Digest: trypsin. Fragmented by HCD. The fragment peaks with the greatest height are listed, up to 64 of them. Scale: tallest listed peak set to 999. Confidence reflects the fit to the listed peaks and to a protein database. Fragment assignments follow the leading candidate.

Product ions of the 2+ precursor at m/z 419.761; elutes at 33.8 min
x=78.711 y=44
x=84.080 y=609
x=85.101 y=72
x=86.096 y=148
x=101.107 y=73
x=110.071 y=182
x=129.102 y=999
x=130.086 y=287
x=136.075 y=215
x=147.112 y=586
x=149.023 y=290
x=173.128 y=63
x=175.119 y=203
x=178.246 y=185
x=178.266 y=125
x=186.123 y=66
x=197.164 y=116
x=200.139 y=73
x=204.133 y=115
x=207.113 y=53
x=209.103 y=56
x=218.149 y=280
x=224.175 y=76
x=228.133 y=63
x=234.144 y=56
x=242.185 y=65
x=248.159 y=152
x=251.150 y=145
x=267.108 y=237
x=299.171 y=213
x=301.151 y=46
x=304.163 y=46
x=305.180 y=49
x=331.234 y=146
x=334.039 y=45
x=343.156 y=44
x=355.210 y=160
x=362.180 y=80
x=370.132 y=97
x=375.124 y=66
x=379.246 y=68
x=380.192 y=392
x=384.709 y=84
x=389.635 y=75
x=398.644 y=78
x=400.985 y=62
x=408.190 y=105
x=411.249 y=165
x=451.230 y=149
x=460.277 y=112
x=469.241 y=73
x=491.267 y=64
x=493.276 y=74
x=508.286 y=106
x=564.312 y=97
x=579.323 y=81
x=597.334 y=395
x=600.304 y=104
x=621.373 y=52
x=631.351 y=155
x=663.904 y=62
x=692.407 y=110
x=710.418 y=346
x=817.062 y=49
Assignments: 147.112 = y1 +K; 218.149 = y2 +A; 331.234 = y3 +I; 460.277 = y4 +E; 597.334 = y5 +H; 299.171 = y5 2+; 710.418 = y6 +L; 242.185 = b2 +KL; 379.246 = b3 +H; 508.286 = b4 +E; 621.373 = b5 +I; 692.407 = b6 +A; 129.102 = y1-H2O; 130.086 = y1-NH3; 200.139 = y2-H2O; 579.323 = y5-H2O; 224.175 = b2-H2O; 491.267 = b4-NH3; 101.107 = a1; 411.249 = precursor-NH3 2+; 362.180 = int. LHE-H2O; 380.192 = int. LHE; 451.230 = int. HEIA; 493.276 = int. LHEI; 84.080 = imm K-NH3; 86.096 = imm L/I; 110.071 = imm H
Putative peptide: KLHEIAK
Chance of being right: 99%
Mods: none; Calculated mass: 837.5072 Da; Explained intensity: 61%; Backbone bonds with an ion: 6 of 6; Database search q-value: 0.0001; Residues whose order the peaks leave open: none